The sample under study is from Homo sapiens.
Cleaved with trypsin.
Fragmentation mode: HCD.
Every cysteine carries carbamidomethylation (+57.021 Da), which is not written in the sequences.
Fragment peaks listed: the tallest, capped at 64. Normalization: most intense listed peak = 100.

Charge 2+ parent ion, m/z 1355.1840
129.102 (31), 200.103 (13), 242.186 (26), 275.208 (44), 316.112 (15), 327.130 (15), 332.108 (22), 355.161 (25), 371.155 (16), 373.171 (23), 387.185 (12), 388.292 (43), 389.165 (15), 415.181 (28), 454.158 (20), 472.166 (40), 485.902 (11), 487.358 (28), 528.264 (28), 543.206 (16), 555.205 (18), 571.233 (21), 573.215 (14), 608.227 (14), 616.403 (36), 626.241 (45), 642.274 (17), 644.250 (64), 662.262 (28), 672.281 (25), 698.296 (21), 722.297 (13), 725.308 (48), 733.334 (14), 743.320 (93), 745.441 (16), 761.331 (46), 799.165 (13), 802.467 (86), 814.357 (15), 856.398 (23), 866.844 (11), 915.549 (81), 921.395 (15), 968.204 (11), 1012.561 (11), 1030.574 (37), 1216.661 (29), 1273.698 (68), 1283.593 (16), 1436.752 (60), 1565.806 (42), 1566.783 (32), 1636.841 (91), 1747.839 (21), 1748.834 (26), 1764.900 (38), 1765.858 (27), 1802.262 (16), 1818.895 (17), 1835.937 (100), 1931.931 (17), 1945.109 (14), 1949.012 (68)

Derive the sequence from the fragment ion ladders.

For precursor m/z 1355.1840 and charge 2+: neutral mass 2708.353 Da.

Series: y; read from: C-terminus; start: water plus a proton (19.018):
y2 275.208: +256.190 = possibly K + K
y3 388.292: +113.084 = L/I
y4 487.358: +99.066 = V
y5 616.403: +129.045 = E
y6 745.441: +129.038 = E
y7 802.467: +57.026 = G
y8 915.549: +113.082 = L/I
y9 1030.574: +115.025 = D
y(n) 1273.698: +243.124 = possibly D + K, or R + S
y(n) 1436.752: +163.054 = Y
y(n) 1565.806: +129.054 = E
y(n) 1636.841: +71.035 = A
y(n) 1764.900: +128.059 = Q
y(n) 1835.937: +71.037 = A
y(n) 1949.012: +113.075 = L/I
Difference between MH+ and the last y ion: 760.35 = residues left unassigned

For the b series, read from the N-terminus and start from a proton (1.007):
b(n) 389.165: +388.158 = residues left unassigned
b(n) 662.262: +273.097 = possibly C(+57.02) + L/I, or S + W
b(n) 761.331: +99.069 = V

Sequence with mass gaps: {388.158}{273.097}VLAQAEY{243.124}DLGEEVL{256.190}. I and L are not distinguished.

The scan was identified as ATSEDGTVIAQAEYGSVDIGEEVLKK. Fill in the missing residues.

ATSE accounts for the 388.158 gap (calc. 388.159).
DGT accounts for the 273.097 gap (calc. 273.096).
GSV accounts for the 243.124 gap (calc. 243.122).
KK accounts for the 256.190 gap (calc. 256.190).
Calculated mass 2708.339 Da; observed 2708.353 Da.

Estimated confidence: fairly high, 90%
Assignments: 129.102 is y1-H2O, 200.103 is int AQ, 242.186 is int LK, 275.208 is y2, 316.112 is int GEE, 332.108 is int SED, 371.155 is b4-H2O, 373.171 is int DGTV, 388.292 is y3, 389.165 is b4, 415.181 is int DIGE, 487.358 is y4, 543.206 is b6-H2O, 616.403 is y5, 644.250 is b7-H2O, 662.262 is b7, 733.334 is a8, 743.320 is b8-H2O, 745.441 is y6, 761.331 is b8, 802.467 is y7, 856.398 is b9-H2O, 915.549 is y8, 1012.561 is y9-H2O, 1030.574 is y9, 1273.698 is y12, 1436.752 is y13, 1565.806 is y14, 1636.841 is y15, 1764.900 is y16, 1818.895 is y17-NH3, 1835.937 is y17, 1949.012 is y18